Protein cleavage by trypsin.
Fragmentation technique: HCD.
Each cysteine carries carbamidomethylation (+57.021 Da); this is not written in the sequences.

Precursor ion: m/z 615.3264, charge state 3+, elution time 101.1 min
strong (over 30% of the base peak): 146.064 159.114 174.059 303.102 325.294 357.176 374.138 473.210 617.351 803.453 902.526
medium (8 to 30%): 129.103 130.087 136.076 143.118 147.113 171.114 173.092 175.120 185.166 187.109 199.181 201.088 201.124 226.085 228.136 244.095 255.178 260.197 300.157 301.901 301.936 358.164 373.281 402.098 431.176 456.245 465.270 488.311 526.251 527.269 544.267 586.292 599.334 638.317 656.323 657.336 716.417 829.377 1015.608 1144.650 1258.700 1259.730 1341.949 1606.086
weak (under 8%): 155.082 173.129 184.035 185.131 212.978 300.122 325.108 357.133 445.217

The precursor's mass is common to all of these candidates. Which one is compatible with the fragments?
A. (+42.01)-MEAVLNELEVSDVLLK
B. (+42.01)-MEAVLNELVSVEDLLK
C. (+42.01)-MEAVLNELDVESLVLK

(+42.01)-MEAVLNELVSVEDLLK, labeled B. Match counts for b and y ions: 13 for A, 17 for B and 12 for C.

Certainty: 99%
Interpreted peaks: {"y1-H2O": 129.103, "y1-NH3": 130.087, "int. AV-CO": 143.118, "a1": 146.064, "y1": 147.113, "int. VS-CO": 159.114, "int. AV": 171.114, "int. EA-CO": 173.092, "b1": 174.059, "int. VS": 187.109, "int. EA": 201.088, "int. NE-H2O": 226.085, "int. LN": 228.136, "int. NE": 244.095, "y2": 260.197, "int. EAV": 300.157, "b2": 303.102, "int. LNE": 357.176, "int. EDL": 358.164, "y3": 373.281, "b3": 374.138, "int. SVED": 431.176, "a4": 445.217, "int. VLNE": 456.245, "b4": 473.210, "y4": 488.311, "b5": 586.292, "y5-H2O": 599.334, "y5": 617.351, "y6": 716.417, "y7": 803.453, "b7": 829.377, "y8": 902.526, "y9": 1015.608, "y10": 1144.650, "y11": 1258.700}